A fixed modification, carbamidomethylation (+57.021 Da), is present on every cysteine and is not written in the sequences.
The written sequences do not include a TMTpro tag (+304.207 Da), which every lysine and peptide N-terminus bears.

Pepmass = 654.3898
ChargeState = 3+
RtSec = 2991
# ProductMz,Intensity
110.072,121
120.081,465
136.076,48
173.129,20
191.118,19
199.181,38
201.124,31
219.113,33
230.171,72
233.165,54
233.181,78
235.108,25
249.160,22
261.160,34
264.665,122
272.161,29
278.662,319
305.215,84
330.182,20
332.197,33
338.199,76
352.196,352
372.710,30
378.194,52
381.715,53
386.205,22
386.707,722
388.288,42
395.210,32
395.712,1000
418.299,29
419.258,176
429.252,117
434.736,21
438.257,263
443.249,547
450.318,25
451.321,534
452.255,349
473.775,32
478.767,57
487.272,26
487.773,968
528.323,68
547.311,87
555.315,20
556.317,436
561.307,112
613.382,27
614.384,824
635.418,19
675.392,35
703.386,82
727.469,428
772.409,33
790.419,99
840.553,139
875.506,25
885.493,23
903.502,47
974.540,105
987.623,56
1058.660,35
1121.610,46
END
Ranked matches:
1. NHFSIAFIIYK, firm
PTMs: only the fixed ones
Monoisotopic mass: 1960.1431 Da
Error: +2.3 ppm
Order not shown by the fragments: none
Fragment annotation: 451.321 is y1 | 614.384 is y2 | 727.469 is y3 | 840.553 is y4 | 987.623 is y5 | 1058.660 is y6 | 419.258 is b1 | 556.317 is b2 | 278.662 is b2(2+) | 703.386 is b3 | 352.196 is b3(2+) | 790.419 is b4 | 395.712 is b4(2+) | 903.502 is b5 | 452.255 is b5(2+) | 974.540 is b6 | 487.773 is b6(2+) | 1121.610 is b7 | 561.307 is b7(2+) | 772.409 is b4-H2O | 386.707 is b4-H2O(2+) | 885.493 is b5-H2O | 443.249 is b5-H2O(2+) | 478.767 is b6-H2O(2+) | 528.323 is a2 | 675.392 is a3 | 875.506 is a5 | 173.129 is int(SI-CO) | 191.118 is int(AF-CO) | 201.124 is int(SI) | 219.113 is int(AF) | 233.165 is int(FI-CO) | 235.108 is int(FS) | 261.160 is int(FI) | 272.161 is int(SIA) | 332.197 is int(IAF) | 110.072 is immonium H | 120.081 is immonium F | 136.076 is immonium Y | 305.215 is tag ion

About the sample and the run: Organism of origin: Homo sapiens. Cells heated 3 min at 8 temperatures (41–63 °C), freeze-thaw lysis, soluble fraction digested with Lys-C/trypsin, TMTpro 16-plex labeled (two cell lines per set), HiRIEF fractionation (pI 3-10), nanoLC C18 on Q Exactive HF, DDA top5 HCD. Sample conditions: material: cells; health: childhood B cell precursor acute lymphoblastic leukemia; extract: soluble protein after heat treatment; fraction: 56. Digestion enzyme: trypsin. Spectra from Q Exactive HF, fragmentation method HCD.